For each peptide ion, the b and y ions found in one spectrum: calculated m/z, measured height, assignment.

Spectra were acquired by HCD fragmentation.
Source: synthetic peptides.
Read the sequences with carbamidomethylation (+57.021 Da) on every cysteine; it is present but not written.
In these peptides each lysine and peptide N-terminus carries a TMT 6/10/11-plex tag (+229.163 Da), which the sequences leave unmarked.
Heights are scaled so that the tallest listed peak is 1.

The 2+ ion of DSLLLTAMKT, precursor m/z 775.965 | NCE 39
- 345.20 | 0.64 <b1>
- 432.23 | 0.71 <b2>
- 477.32 | 0.31 <y2>
- 545.31 | 0.92 <b3>
- 560.35 | 0.03 <y8++>
- 608.36 | 0.27 <y3>
- 658.40 | 1.00 <b4>
- 679.40 | 0.29 <y4>
- 716.44 | 0.20 <b9++>
- 771.48 | 0.51 <b5>
- 780.45 | 0.37 <y5>
- 872.53 | 0.25 <b6>
- 893.53 | 0.25 <y6>
- 943.57 | 0.20 <b7>
- 1006.62 | 0.12 <y7>
- 1074.61 | 0.10 <b8>
- 1119.70 | 0.05 <y8>
- 1206.73 | 0.07 <y9>

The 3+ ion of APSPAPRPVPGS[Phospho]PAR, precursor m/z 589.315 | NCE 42
- 175.12 | 1.00 <y1>
- 301.21 | 0.63 <b1>
- 343.21 | 0.60 <y3>
- 453.77 | 0.25 <b7++>
- 485.29 | 0.41 <b3>
- 502.30 | 0.05 <b8++>
- 551.83 | 0.35 <b9++>
- 600.36 | 0.07 <b10++>
- 628.87 | 0.08 <b11++>
- 653.38 | 0.43 <b5>

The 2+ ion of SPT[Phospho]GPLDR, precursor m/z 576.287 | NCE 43
- 175.12 | 1.00 <y1>
- 290.15 | 0.03 <y2>
- 317.20 | 0.49 <b1>
- 414.26 | 0.02 <b2>
- 500.28 | 0.09 <y4>
- 557.30 | 0.22 <y5>

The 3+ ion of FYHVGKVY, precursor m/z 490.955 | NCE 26
- 182.08 | 0.23 <y1>
- 281.15 | 0.03 <y2>
- 339.18 | 0.73 <b3++>
- 377.24 | 0.05 <b1>
- 388.72 | 0.14 <b4++>
- 397.75 | 0.10 <y5++>
- 417.23 | 0.08 <b5++>
- 540.30 | 0.48 <b2>
- 595.86 | 0.06 <b6++>
- 638.41 | 0.10 <y3>
- 677.36 | 0.64 <b3>
- 695.43 | 1.00 <y4>
- 794.50 | 0.37 <y5>

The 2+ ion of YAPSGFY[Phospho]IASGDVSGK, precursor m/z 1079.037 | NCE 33
- 376.28 | 0.21 <y1>
- 393.23 | 0.62 <b1>
- 433.30 | 0.18 <y2>
- 464.27 | 1.00 <b2>
- 520.33 | 0.23 <y3>
- 561.32 | 0.03 <b3>
- 619.40 | 0.34 <y4>
- 648.36 | 0.10 <b4>
- 705.38 | 0.05 <b5>
- 734.42 | 0.04 <y5>
- 791.45 | 0.09 <y6>
- 847.41 | 0.04 <y14++>
- 852.45 | 0.05 <b6>
- 878.48 | 0.14 <y7>
- 882.92 | 0.02 <y15++>
- 949.52 | 0.15 <y8>
- 1062.60 | 0.06 <y9>
- 1095.47 | 0.04 <b7>
- 1208.56 | 0.03 <b8>
- 1279.60 | 0.02 <b9>
- 1305.63 | 0.03 <y10>
- 1509.72 | 0.03 <y12>
- 1538.68 | 0.05 <b12>
- 1637.74 | 0.01 <b13>
- 1693.80 | 0.09 <y14>
- 1764.84 | 0.02 <y15>

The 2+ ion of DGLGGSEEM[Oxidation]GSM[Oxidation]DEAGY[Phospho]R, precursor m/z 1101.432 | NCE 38
- 175.12 | 0.36 <y1>
- 345.20 | 1.00 <b1>
- 402.22 | 0.43 <b2>
- 418.15 | 0.10 <y2>
- 475.17 | 0.17 <y3>
- 515.30 | 0.69 <b3>
- 546.21 | 0.62 <y4>
- 572.32 | 0.35 <b4>
- 629.35 | 0.24 <b5>
- 675.25 | 0.74 <y5>
- 716.38 | 0.17 <b6>
- 790.28 | 0.14 <y6>
- 845.42 | 0.49 <b7>
- 974.46 | 0.52 <b8>
- 1081.37 | 0.09 <y9>
- 1121.50 | 0.07 <b9>

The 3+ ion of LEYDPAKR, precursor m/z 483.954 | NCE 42
- 175.12 | 0.16 <y1>
- 302.21 | 0.01 <y3++>
- 343.25 | 0.10 <b1>
- 350.74 | 1.00 <y4++>
- 472.30 | 0.17 <b2>
- 635.36 | 0.05 <b3>
- 700.47 | 0.02 <y4>
- 750.39 | 0.22 <b4>

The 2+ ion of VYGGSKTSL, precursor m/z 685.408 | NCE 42
- 132.10 | 0.04 <y1>
- 219.13 | 0.03 <y2>
- 329.24 | 1.00 <b1>
- 492.30 | 0.25 <b2>
- 525.82 | 0.11 <b6++>
- 549.32 | 0.15 <b3>
- 576.34 | 0.08 <b7++>
- 606.34 | 0.17 <b4>
- 619.86 | 0.04 <b8++>
- 677.44 | 0.13 <y4>
- 693.38 | 0.16 <b5>
- 764.47 | 0.08 <y5>
- 821.49 | 0.11 <y6>
- 878.51 | 0.31 <y7>
- 1041.58 | 0.42 <y8>

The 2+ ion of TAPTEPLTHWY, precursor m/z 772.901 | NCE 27
- 331.22 | 0.05 <b1>
- 368.16 | 0.09 <y2>
- 402.26 | 0.14 <b2>
- 505.22 | 0.31 <y3>
- 589.32 | 1.00 <b9++>
- 600.36 | 0.03 <b4>
- 606.27 | 0.10 <y4>
- 682.36 | 0.99 <b10++>
- 729.40 | 0.52 <b5>
- 816.40 | 0.23 <y6>
- 939.53 | 0.30 <b7>
- 1040.58 | 0.78 <b8>
- 1143.55 | 0.08 <y9>
- 1177.64 | 0.20 <b9>
- 1214.58 | 0.03 <y10>

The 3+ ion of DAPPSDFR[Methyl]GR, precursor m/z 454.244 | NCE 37
- 175.12 | 0.04 <y1>
- 201.63 | 0.02 <y3++>
- 232.14 | 0.05 <y2>
- 275.17 | 1.00 <y4++>
- 332.68 | 0.02 <y5++>
- 345.20 | 0.19 <b1>
- 416.23 | 0.49 <b2>
- 424.72 | 0.03 <y7++>
- 473.25 | 0.10 <y8++>
- 508.77 | 0.13 <y9++>
- 513.29 | 0.05 <b3>
- 549.33 | 0.02 <y4>
- 697.37 | 0.01 <b5>
- 812.40 | 0.14 <b6>
- 848.44 | 0.02 <y7>

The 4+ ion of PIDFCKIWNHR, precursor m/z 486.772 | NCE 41
- 156.59 | 0.01 <y2++>
- 175.12 | 0.31 <y1>
- 312.18 | 0.10 <y2>
- 327.22 | 0.03 <b1>
- 426.22 | 0.24 <y3>
- 440.31 | 0.33 <b2>
- 541.82 | 0.17 <y6++>
- 555.33 | 1.00 <b3>
- 610.35 | 0.21 <b6++>
- 612.30 | 0.37 <y4>
- 621.84 | 0.11 <y7++>
- 666.89 | 0.02 <b7++>
- 695.37 | 0.04 <y8++>
- 702.40 | 0.11 <b4>
- 725.38 | 0.14 <y5>
- 752.89 | 0.02 <y9++>
- 862.43 | 0.03 <b5>

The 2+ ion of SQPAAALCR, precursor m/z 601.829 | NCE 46
- 175.12 | 0.94 <y1>
- 317.20 | 0.65 <b1>
- 335.15 | 0.16 <y2>
- 445.26 | 1.00 <b2>
- 448.23 | 0.09 <y3>
- 519.27 | 0.12 <y4>
- 542.31 | 0.06 <b3>
- 590.31 | 0.11 <y5>
- 613.35 | 0.47 <b4>
- 661.35 | 0.10 <y6>
- 684.39 | 0.70 <b5>
- 755.42 | 0.39 <b6>
- 758.40 | 0.44 <y7>
- 868.51 | 0.03 <b7>
- 886.46 | 0.07 <y8>

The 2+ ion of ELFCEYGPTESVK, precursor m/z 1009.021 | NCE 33
- 359.21 | 0.87 <b1>
- 376.28 | 1.00 <y1>
- 472.30 | 0.64 <b2>
- 475.34 | 0.22 <y2>
- 562.38 | 0.49 <y3>
- 619.37 | 0.41 <b3>
- 691.42 | 0.11 <y4>
- 779.40 | 0.22 <b4>
- 792.47 | 0.04 <y5>
- 889.52 | 0.29 <y6>
- 908.44 | 0.44 <b5>
- 946.54 | 0.47 <y7>
- 1071.50 | 0.26 <b6>
- 1109.60 | 0.22 <y8>
- 1128.52 | 0.20 <b7>
- 1238.65 | 0.08 <y9>
- 1326.62 | 0.02 <b9>
- 1398.68 | 0.10 <y10>
- 1455.67 | 0.04 <b10>
- 1542.70 | 0.02 <b11>
- 1545.75 | 0.05 <y11>
- 1641.77 | 0.02 <b12>
- 1658.83 | 0.02 <y12>